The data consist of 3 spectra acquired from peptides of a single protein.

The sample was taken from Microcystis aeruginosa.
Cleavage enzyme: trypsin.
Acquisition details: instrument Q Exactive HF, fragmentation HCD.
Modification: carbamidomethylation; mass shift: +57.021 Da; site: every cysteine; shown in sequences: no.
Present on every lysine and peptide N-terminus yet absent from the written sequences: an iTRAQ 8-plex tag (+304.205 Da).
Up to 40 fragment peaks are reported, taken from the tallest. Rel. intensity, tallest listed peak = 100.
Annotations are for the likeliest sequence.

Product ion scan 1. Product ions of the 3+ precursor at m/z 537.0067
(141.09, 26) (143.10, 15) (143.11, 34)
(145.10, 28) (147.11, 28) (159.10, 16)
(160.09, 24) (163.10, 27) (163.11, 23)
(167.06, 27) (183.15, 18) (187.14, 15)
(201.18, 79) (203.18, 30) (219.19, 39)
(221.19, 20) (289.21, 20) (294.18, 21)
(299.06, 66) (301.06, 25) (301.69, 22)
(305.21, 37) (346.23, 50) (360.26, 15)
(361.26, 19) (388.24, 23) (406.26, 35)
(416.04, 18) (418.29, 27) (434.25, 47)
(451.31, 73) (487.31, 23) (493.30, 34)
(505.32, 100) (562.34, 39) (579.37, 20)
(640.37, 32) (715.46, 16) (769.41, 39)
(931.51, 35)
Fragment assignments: {"305.21": "intact tag", "406.26": "b1", "451.31": "y1", "487.31": "b2-H2O", "505.32": "b2", "562.34": "y2-NH3", "579.37": "y2", "715.46": "b4"}
Proposed sequence: TVPLTTLQK
Confidence: confident

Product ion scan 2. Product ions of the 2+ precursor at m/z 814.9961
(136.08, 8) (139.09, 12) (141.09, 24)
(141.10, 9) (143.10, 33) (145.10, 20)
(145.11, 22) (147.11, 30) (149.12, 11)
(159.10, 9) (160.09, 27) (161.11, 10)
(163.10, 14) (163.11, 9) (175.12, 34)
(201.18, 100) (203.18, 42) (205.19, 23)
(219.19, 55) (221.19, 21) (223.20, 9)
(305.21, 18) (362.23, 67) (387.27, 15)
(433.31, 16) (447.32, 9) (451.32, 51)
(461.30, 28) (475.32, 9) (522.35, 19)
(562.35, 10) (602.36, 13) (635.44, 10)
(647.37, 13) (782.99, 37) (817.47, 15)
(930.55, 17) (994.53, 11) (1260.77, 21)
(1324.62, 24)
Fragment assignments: {"305.21": "intact tag", "362.23": "b1", "433.31": "a2", "451.32": "y1", "461.30": "b2", "522.35": "y2", "562.35": "b3", "635.44": "y3", "782.99": "precursor-CH4SO^2+", "817.47": "b6-CH4SO", "930.55": "b7-CH4SO"}
Proposed sequence: GVTM(+15.99)TALLAK
Confidence: confident

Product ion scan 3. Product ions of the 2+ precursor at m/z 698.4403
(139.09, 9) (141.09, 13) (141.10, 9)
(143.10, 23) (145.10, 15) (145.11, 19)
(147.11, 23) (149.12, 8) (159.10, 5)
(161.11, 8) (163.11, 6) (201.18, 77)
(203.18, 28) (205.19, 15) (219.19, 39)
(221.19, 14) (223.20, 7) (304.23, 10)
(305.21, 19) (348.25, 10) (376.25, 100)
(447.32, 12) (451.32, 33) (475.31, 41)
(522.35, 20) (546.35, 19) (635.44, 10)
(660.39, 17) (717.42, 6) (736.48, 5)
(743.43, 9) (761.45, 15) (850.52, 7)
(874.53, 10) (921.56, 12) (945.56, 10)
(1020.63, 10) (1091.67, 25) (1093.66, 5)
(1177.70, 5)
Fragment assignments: {"305.21": "intact tag", "348.25": "a1", "376.25": "b1", "447.32": "a2", "451.32": "y1", "475.31": "b2", "522.35": "y2", "546.35": "b3", "635.44": "y3", "660.39": "b4", "736.48": "y4", "743.43": "b5-H2O", "761.45": "b5", "850.52": "y5", "874.53": "b6", "921.56": "y6", "945.56": "b7", "1020.63": "y7"}
Proposed sequence: AVANTLAK
Confidence: confident

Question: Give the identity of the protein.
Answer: Dihydrolipoamide acetyltransferase component of pyruvate dehydrogenase complex (MAE_59640, B0JJ78).

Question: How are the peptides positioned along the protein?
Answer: TVPLTTLQK (199-207), GVTMTALLAK (244-253), AVANTLAK (254-261).

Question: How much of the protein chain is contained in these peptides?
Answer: The coverage comes to 27 of 419 residues, or 6%.